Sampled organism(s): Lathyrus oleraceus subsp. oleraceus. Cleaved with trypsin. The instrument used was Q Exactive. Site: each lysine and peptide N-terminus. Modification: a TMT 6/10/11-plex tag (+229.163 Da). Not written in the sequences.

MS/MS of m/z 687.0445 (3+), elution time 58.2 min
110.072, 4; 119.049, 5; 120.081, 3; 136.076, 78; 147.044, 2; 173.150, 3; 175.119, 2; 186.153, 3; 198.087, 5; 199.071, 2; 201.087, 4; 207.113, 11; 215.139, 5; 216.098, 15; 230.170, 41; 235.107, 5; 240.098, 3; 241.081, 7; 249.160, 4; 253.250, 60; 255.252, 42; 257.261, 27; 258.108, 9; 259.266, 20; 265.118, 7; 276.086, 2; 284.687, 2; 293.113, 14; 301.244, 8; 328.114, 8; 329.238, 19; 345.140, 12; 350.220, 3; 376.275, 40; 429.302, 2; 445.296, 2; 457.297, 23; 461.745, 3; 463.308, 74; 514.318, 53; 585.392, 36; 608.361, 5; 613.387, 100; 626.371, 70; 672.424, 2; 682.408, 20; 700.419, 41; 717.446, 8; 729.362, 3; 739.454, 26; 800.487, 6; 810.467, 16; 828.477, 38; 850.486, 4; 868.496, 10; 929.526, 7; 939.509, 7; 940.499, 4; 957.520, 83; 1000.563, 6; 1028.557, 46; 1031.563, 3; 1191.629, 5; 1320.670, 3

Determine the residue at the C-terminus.
K, that is, lysine.

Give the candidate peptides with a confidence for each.
VQGVSQEAYELYSK (99%)

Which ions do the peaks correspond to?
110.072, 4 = ?; 119.049, 5 = ?; 120.081, 3 = ?; 136.076, 78 = Y immonium; 147.044, 2 = ?; 173.150, 3 = ?; 175.119, 2 = ?; 186.153, 3 = ?; 198.087, 5 = int SQ-H2O; 199.071, 2 = ?; 201.087, 4 = int EA; 207.113, 11 = int AY-CO; 215.139, 5 = ?; 216.098, 15 = int SQ; 230.170, 41 = intact tag; 235.107, 5 = int AY; 240.098, 3 = int QE-H2O; 241.081, 7 = ?; 249.160, 4 = ?; 253.250, 60 = ?; 255.252, 42 = ?; 257.261, 27 = ?; 258.108, 9 = int QE; 259.266, 20 = ?; 265.118, 7 = int YE-CO; 276.086, 2 = ?; 284.687, 2 = ?; 293.113, 14 = int YE; 301.244, 8 = a1; 328.114, 8 = ?; 329.238, 19 = b1; 345.140, 12 = int SQE; 350.220, 3 = ?; 376.275, 40 = y1; 429.302, 2 = a2; 445.296, 2 = y2-H2O; 457.297, 23 = b2; 461.745, 3 = ?; 463.308, 74 = y2; 514.318, 53 = b3; 585.392, 36 = a4; 608.361, 5 = y3-H2O; 613.387, 100 = b4; 626.371, 70 = y3; 672.424, 2 = a5; 682.408, 20 = b5-H2O; 700.419, 41 = b5; 717.446, 8 = ?; 729.362, 3 = ?; 739.454, 26 = y4; 800.487, 6 = a6; 810.467, 16 = b6-H2O; 828.477, 38 = b6; 850.486, 4 = y5-H2O; 868.496, 10 = y5; 929.526, 7 = a7; 939.509, 7 = b7-H2O; 940.499, 4 = b7-NH3; 957.520, 83 = b7; 1000.563, 6 = a8; 1028.557, 46 = b8; 1031.563, 3 = y6; 1191.629, 5 = b9; 1320.670, 3 = b10